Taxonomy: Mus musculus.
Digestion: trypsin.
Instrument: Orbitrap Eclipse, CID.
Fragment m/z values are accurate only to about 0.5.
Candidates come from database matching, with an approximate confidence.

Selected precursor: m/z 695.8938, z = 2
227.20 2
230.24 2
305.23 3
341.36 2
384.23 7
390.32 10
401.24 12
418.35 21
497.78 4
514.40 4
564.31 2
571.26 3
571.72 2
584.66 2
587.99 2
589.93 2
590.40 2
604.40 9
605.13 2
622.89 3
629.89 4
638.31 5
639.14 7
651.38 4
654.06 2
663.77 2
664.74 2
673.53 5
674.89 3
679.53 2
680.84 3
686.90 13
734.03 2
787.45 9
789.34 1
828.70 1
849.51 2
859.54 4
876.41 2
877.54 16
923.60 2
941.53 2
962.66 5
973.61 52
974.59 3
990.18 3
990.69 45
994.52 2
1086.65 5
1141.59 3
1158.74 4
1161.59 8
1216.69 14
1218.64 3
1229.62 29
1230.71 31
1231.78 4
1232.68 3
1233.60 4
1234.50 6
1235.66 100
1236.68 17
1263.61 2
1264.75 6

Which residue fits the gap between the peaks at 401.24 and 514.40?
The interval measures 113.16 and matches leucine or isoleucine (L/I), residue mass 113.08.

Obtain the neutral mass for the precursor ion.
1389.773 Da; that is (m/z − 1.00728) times 2.

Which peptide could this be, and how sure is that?
[+304.2071]-IWSWIPER
Reliability: 0.98

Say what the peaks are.
y7 973.61, b5 990.69, b1 418.35, b4 877.54, b7 1216.69, precursor-H2O++ 686.90, y3 401.24, a1 390.32, y6 787.45, b2 604.40, y3-NH3 384.23, a5 962.66, b3-H2O 673.53, b4-H2O 859.54, y4 514.40, y7 iso1 974.59, a4 849.51

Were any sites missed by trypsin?
No missed sites.

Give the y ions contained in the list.
y3, y4, y6 and y7.

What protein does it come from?
TBC1 domain family member 24 (Tbc1d24, Q3UUG6), residues 353 to 360.